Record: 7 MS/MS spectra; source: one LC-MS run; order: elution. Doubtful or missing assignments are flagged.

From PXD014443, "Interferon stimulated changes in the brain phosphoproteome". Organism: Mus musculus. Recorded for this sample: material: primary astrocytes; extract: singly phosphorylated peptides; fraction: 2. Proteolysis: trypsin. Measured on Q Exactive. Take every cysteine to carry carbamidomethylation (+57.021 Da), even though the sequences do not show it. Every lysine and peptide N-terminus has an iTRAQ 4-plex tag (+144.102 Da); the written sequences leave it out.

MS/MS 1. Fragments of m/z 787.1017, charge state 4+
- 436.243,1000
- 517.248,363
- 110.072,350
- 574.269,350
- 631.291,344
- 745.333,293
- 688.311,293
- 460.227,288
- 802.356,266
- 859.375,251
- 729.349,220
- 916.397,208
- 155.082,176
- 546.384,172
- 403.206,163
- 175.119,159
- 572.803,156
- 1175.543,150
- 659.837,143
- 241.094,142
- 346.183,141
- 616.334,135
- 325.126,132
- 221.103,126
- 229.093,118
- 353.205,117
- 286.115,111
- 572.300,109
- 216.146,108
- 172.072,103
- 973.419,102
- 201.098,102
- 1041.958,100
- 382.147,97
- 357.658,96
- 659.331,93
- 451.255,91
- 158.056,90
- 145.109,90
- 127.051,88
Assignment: AHT(+79.97)PTPGIYM(+15.99)GRPTHSGGGGGGGGGGGGGGGGGGR [90%] / AHTPT(+79.97)PGIYM(+15.99)GRPTHSGGGGGGGGGGGGGGGGGGR [5%]
Same sequence; the site is what is uncertain.
Matched intensity: 72% | Protein: Transformer-2 protein homolog alpha (Tra2a, E9QP00) | Taxon: Mus musculus
Fragment annotation (top candidate): imm. H at 110.072; intact tag at 145.109; int PG at 155.082; int GGG at 172.072; y1 at 175.119; b1 at 216.146; int GGGG at 229.093; y4 at 346.183; b2 at 353.205; b5-H2O++ at 357.658; y5 at 403.206; b3-H3PO4 at 436.243; b8-H3PO4++ at 451.255; y6 at 460.227; y7 at 517.248; y8 at 574.269; y9 at 631.291; y10 at 688.311; y11 at 745.333; y12 at 802.356; y13 at 859.375; y14 at 916.397; y15 at 973.419

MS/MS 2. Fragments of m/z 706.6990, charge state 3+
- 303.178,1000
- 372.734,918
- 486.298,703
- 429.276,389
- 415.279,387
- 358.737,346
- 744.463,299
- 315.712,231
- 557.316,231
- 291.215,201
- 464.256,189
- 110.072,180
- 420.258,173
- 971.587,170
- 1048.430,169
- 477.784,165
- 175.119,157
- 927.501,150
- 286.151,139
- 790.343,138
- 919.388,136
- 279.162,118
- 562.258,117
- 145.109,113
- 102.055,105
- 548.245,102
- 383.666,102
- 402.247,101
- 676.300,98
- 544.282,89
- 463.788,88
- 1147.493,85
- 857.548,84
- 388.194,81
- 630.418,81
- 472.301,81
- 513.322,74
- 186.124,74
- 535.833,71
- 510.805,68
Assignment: KVNNLNVEENNSGDQR [99%]
Matched intensity: 65% | Protein: Melanoma-associated antigen D1 (Maged1, Q9QYH6) | Taxon: Mus musculus
Fragment annotation: imm. E at 102.055; intact tag at 145.109; y1 at 175.119; y2-NH3 at 286.151; y2 at 303.178; b3++ at 315.712; b4++ at 372.734; b5++ at 429.276; b6-NH3++ at 477.784; b6++ at 486.298; b7++ at 535.833; y5 at 562.258; b3 at 630.418; y6 at 676.300; b4 at 744.463; y7 at 790.343; b5 at 857.548; y8 at 919.388; b6 at 971.587; y9 at 1048.430; y10 at 1147.493

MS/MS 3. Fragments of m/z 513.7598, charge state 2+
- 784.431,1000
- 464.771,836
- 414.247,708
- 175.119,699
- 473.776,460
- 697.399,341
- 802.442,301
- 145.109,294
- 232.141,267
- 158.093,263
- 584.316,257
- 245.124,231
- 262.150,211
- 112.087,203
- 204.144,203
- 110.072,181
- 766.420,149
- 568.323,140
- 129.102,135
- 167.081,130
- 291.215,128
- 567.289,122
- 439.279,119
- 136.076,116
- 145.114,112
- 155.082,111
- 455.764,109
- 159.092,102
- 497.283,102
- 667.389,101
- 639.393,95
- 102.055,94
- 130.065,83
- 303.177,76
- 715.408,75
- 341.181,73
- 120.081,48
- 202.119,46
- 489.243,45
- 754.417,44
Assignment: SLS(+79.97)PGVSR [99%]
Matched intensity: 58% | Protein: Apoptotic chromatin condensation inducer in the nucleus (Acin1, Q9JIX8) | Taxon: Mus musculus
Fragment annotation: imm. R-NH3 at 112.087; intact tag at 145.109; int PG at 155.082; y1-NH3 at 158.093; y1 at 175.119; a1 at 204.144; b1 at 232.141; y2-NH3 at 245.124; y2 at 262.150; int PGVS at 341.181; b3-H3PO4 at 414.247; precursor-H3PO4++ at 464.771; y5-H2O at 497.283; b5-H3PO4 at 568.323; y6-H3PO4 at 584.316; b6-H3PO4 at 667.389; y7-H3PO4 at 697.399; b7-H3PO4 at 754.417

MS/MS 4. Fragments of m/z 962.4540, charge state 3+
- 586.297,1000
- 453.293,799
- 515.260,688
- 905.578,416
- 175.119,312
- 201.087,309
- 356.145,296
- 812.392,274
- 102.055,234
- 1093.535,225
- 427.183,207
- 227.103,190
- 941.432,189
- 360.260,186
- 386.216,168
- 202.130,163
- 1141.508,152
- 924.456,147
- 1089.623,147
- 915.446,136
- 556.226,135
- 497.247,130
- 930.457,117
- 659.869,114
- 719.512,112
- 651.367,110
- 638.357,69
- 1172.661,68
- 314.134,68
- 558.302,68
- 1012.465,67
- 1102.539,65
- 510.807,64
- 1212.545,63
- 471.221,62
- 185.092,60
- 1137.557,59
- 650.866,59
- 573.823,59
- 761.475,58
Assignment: GPSEAPQEAEAEEGATS(+79.97)DGEKKR [80%] / GPSEAPQEAEAEEGAT(+79.97)SDGEKKR [20%]
Same sequence; the site is what is uncertain.
Protein: A-kinase anchor protein 12 (Akap12, Q9WTQ5) | Taxon: Mus musculus
Fragment annotation (top candidate): imm. E at 102.055; y1 at 175.119; int PS at 185.092; int EA at 201.087; b1 at 202.130; int PSE at 314.134; y3++ at 360.260; b3 at 386.216; y5++ at 453.293; b4-H2O at 497.247; y6++ at 510.807; b4 at 515.260; a5 at 558.302; b5 at 586.297; y10-H3PO4++ at 659.869; y3 at 719.512; y5 at 905.578; y7-H3PO4 at 1089.623

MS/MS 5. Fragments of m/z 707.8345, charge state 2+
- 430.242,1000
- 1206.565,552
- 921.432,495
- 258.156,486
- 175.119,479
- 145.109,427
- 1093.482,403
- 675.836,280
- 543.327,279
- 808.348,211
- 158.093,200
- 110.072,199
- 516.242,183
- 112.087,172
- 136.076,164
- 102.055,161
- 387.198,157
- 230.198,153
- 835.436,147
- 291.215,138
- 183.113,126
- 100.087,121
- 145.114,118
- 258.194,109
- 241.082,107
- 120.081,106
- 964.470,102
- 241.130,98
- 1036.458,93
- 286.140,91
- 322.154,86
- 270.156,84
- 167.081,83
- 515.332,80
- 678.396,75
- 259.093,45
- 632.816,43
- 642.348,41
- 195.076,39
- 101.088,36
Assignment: LGDLYEEEM(+15.99)R [99%]
Matched intensity: 75% | Protein: Vimentin (Vim, P20152) | Taxon: Mus musculus
Fragment annotation: imm. E at 102.055; imm. R-NH3 at 112.087; imm. Y at 136.076; intact tag at 145.109; y1-NH3 at 158.093; y1 at 175.119; a1 at 230.198; y2-CH4SO at 258.156; b1 at 258.194; int GDL at 286.140; y2 at 322.154; y3-CH4SO at 387.198; b3 at 430.242; a4 at 515.332; y4-CH4SO at 516.242; b4 at 543.327; precursor-CH4SO++ at 675.836; y6-CH4SO at 808.348; b6 at 835.436; y7-CH4SO at 921.432; b7 at 964.470; y8-CH4SO at 1036.458; y9-CH4SO at 1093.482

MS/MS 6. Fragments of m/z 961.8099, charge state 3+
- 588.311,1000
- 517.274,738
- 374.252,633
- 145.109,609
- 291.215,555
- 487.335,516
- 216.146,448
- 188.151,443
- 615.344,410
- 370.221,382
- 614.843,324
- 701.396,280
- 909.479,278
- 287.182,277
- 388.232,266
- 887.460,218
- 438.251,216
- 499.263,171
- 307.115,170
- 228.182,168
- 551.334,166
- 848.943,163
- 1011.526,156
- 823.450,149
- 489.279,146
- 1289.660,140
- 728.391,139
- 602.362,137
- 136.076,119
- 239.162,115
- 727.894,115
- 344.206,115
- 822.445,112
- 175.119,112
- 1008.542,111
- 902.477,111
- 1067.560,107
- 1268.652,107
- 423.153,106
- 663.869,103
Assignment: AATEALGEKS(+79.97)PEGTTVSGYDIM(+15.99)K [95%]
Matched intensity: 84% | Protein: Myosin phosphatase Rho-interacting protein (Mprip, P97434) | Taxon: Mus musculus
Fragment annotation: imm. Y at 136.076; intact tag at 145.109; a1 at 188.151; b1 at 216.146; b2 at 287.182; y1 at 291.215; b3-H2O at 370.221; y2-CH4SO at 374.252; b3 at 388.232; int SGYD at 423.153; y2 at 438.251; y3-CH4SO at 487.335; a4 at 489.279; b4-H2O at 499.263; b4 at 517.274; y3 at 551.334; b5 at 588.311; y4-CH4SO at 602.362; b10-H3PO4++ at 614.843; b10-H3PO4++ 13C at 615.344; b6 at 701.396; b12-H3PO4++ at 727.894; b12-H3PO4++ 13C at 728.391; y6-CH4SO at 822.445; b8 at 887.460; y7-CH4SO at 909.479; y8-CH4SO at 1008.542

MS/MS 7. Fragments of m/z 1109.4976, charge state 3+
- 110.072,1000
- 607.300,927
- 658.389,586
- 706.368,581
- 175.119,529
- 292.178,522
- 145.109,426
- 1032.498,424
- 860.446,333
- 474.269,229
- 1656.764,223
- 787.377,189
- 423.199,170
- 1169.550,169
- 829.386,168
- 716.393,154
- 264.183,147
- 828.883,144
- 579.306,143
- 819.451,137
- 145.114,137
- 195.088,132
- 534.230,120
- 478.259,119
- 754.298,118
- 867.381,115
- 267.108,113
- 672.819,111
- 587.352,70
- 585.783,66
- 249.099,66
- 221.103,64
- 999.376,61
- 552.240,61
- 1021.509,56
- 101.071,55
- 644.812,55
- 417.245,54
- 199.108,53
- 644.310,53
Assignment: FWEVISDEHGIDPT(+79.97)GSYHGDSDLQLER [55%] / FWEVISDEHGIDPTGS(+79.97)YHGDSDLQLER [40%]
Same sequence; the site is what is uncertain.
Fragment annotation (top candidate): imm. Q at 101.071; imm. H at 110.072; intact tag at 145.109; y1 at 175.119; int HG at 195.088; int EH-H2O at 249.099; a1 at 264.183; int EH at 267.108; b1 at 292.178; y3 at 417.245; int HGID at 423.199; b2 at 478.259; a3 at 579.306; b3 at 607.300; b9++ at 644.310; b9++ 13C at 644.812; y5 at 658.389; b10++ at 672.819; b4 at 706.368; b5 at 819.451; y15-H3PO4++ at 828.883; y15-H3PO4++ 13C at 829.386; y7 at 860.446; b7 at 1021.509; y9 at 1032.498; y10 at 1169.550; y15-H3PO4 at 1656.764